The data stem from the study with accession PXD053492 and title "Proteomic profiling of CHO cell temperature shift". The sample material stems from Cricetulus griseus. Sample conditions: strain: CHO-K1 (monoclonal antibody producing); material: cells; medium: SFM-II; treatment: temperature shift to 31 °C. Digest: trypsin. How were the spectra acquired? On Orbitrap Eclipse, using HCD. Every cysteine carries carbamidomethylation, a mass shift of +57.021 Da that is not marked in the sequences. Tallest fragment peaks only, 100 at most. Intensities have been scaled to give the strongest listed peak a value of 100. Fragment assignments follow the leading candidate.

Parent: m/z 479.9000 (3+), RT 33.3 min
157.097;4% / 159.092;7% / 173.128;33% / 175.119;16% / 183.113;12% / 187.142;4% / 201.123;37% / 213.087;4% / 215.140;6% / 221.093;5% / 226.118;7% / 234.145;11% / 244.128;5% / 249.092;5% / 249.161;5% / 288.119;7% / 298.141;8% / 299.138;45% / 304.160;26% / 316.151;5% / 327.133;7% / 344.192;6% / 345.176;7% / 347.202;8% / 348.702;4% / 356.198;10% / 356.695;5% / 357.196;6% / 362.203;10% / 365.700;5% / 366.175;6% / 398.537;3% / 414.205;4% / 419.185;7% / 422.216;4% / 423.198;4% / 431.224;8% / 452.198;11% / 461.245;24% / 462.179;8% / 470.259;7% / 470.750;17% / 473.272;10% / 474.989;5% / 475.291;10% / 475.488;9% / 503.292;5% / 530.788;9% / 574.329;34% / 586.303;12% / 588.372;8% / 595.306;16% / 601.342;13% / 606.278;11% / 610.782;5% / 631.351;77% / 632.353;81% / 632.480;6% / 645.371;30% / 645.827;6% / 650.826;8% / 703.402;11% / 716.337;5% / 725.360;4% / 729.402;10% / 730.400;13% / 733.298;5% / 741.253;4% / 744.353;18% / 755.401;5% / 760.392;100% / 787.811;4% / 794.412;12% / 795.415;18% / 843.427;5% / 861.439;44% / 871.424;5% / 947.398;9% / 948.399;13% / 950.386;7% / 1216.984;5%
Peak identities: {"595.31": "y10 2+", "586.30": "y10-H2O 2+", "703.40": "y6", "234.15": "y2", "475.29": "y4", "473.27": "y8 2+", "362.20": "y3", "530.79": "y9 2+", "588.37": "y5", "345.18": "y3-NH3", "344.19": "y3-H2O", "645.83": "y11 2+", "221.09": "a2", "249.09": "b2"}
First choice: M[Oxidation]TEDNKDLIQSK [0.90]
Modified residues: oxidation on M1; Formula: C58H100N16O24S; Share of listed intensity explained: 12%; Bond coverage: 9 of 11; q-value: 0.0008; Precursor neutral mass: 1436.678 Da; Termini: one end was not made by the enzyme